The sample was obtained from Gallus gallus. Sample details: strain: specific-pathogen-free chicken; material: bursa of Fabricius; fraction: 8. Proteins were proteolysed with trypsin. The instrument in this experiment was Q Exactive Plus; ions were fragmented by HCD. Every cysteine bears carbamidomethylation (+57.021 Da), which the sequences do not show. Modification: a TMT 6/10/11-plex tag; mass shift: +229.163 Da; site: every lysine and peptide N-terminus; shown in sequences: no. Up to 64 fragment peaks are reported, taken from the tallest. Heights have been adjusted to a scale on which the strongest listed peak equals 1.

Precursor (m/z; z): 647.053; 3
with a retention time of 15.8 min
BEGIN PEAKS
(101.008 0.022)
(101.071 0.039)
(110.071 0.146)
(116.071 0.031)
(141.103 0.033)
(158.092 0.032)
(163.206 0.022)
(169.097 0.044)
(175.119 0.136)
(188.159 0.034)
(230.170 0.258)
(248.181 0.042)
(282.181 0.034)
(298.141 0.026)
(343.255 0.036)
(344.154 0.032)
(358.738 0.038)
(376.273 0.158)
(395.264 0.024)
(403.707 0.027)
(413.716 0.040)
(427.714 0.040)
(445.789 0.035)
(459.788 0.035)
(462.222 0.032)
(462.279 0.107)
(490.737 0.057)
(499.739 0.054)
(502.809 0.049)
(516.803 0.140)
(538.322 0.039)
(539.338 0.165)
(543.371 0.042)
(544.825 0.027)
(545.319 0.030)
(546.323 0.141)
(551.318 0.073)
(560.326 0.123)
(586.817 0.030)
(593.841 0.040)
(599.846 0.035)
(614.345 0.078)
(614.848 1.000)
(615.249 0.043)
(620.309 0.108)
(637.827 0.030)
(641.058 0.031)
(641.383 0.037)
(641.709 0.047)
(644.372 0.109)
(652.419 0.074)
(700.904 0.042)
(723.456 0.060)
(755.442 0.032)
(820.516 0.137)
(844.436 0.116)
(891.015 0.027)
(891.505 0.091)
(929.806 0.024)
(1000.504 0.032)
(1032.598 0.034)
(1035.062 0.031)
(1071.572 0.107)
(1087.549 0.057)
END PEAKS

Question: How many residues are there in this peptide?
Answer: The peptide is 11 residues long.

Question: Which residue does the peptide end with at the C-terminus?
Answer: Lysine, i.e. K.

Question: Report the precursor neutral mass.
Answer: 1938.137 Da, the result of (m/z minus 1.00728) times 3.

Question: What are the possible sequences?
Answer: KETTNSPAIYK (prob. 99%)

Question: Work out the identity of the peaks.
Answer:
mz,ion
230.170,cleaved tag
539.338,y2+
376.273,y1+
516.803,b5++
820.516,y5+
560.326,b6++
644.372,b8++
652.419,y3+
551.318,b6-H2O++
723.456,y4+
700.904,b9++
358.738,b2++
641.383,parent-NH3+++
459.788,b4++
599.846,b7-H2O++
1032.598,b5+
282.181,int. PAI
641.058,parent-H2O+++

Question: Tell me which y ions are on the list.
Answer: y1, y2, y3, y4 and y5.

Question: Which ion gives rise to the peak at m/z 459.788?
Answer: m/z: 459.788 | Ion: b4++ | Description: the first 4 residues (KETT), charge 2+

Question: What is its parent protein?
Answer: U3 small nucleolar RNA-associated protein 11 (UTP11, E1BU24), residues 236 to 246.